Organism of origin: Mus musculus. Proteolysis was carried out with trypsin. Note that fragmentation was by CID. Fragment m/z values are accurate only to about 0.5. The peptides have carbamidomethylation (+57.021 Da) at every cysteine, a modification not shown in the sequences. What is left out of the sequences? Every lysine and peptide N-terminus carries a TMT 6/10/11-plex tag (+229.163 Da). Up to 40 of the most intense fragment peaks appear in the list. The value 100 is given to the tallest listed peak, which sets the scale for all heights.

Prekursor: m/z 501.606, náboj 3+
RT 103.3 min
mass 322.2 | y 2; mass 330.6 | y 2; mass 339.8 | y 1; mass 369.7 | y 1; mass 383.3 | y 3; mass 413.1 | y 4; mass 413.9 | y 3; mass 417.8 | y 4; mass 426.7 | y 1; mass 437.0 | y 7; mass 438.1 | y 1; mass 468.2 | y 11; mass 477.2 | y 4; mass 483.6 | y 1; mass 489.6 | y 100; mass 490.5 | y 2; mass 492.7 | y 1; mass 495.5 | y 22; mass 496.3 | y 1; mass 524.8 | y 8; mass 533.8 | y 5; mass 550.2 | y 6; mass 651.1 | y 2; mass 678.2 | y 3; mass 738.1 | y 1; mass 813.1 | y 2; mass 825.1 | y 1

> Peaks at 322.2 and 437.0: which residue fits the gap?
Gap of 114.8 observed, consistent with residue mass 115.0 for aspartate (D).

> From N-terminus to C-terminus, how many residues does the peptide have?
Residue count: 11.

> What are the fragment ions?
y2 (322.2) | y3 (437.0) | y4 (550.2) | y5 (651.1) | y7++ (413.1) | b4 (678.2) | b5++ (383.3) | b7++ (477.2) | b8++ (533.8) | b7-H2O++ (468.2) | b8-H2O++ (524.8) | parent-H2O+++ (495.5) | y3 iso1 (438.1)

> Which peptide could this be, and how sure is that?
1. TFTVSSTLDFR (0.99)

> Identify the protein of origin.
Cell adhesion molecule 2 (Cadm2, Q8BLQ9), residues 181 to 191.